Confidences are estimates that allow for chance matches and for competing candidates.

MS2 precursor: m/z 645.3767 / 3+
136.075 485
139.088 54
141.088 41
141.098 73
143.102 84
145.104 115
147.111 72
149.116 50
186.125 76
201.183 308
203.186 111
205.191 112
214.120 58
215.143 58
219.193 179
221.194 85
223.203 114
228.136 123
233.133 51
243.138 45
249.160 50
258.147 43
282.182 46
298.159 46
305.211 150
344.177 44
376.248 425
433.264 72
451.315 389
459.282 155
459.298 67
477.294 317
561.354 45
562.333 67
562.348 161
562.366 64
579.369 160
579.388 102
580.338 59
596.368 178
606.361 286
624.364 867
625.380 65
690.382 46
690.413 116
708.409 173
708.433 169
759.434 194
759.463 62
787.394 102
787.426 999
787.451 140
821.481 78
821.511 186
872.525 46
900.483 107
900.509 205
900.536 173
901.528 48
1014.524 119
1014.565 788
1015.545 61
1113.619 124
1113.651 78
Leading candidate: [iTRAQ8plex]-ATFYLNVLEQK[iTRAQ8plex]
Confidence in the match: 99%
Close rivals: none in contention
From protein: Coatomer subunit gamma-1 (Copg1, Q9QZE5) | Position in protein: 528-538 | Measured neutral mass: 1933.108 Da
Explained peaks:
136.075 485 imm. Y
139.088 54 ?
141.088 41 ?
141.098 73 ?
143.102 84 ?
145.104 115 ?
147.111 72 ?
149.116 50 ?
186.125 76 ?
201.183 308 ?
203.186 111 ?
205.191 112 ?
214.120 58 ?
215.143 58 ?
219.193 179 ?
221.194 85 ?
223.203 114 ?
228.136 123 ?
233.133 51 ?
243.138 45 ?
249.160 50 ?
258.147 43 ?
282.182 46 ?
298.159 46 ?
305.211 150 cleaved tag
344.177 44 ?
376.248 425 b1
433.264 72 ?
451.315 389 y1
459.282 155 b2-H2O
459.298 67 ?
477.294 317 b2
561.354 45 ?
562.333 67 ?
562.348 161 y2-NH3
562.366 64 ?
579.369 160 y2
579.388 102 ?
580.338 59 ?
596.368 178 a3
606.361 286 ?
624.364 867 b3
625.380 65 ?
690.382 46 ?
690.413 116 ?
708.409 173 y3
708.433 169 ?
759.434 194 a4
759.463 62 ?
787.394 102 ?
787.426 999 b4
787.451 140 ?
821.481 78 ?
821.511 186 ?
872.525 46 ?
900.483 107 ?
900.509 205 b5
900.536 173 ?
901.528 48 ?
1014.524 119 ?
1014.565 788 ?
1015.545 61 ?
1113.619 124 b7
1113.651 78 ?

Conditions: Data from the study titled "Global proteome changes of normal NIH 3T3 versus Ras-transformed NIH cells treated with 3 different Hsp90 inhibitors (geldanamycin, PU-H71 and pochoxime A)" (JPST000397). The sample analysed here came from Mus musculus. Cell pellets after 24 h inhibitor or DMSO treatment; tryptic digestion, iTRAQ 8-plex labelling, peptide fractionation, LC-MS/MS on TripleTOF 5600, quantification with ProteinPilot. The proteins had been digested by trypsin. Tandem mass spectra were obtained on TripleTOF 5600.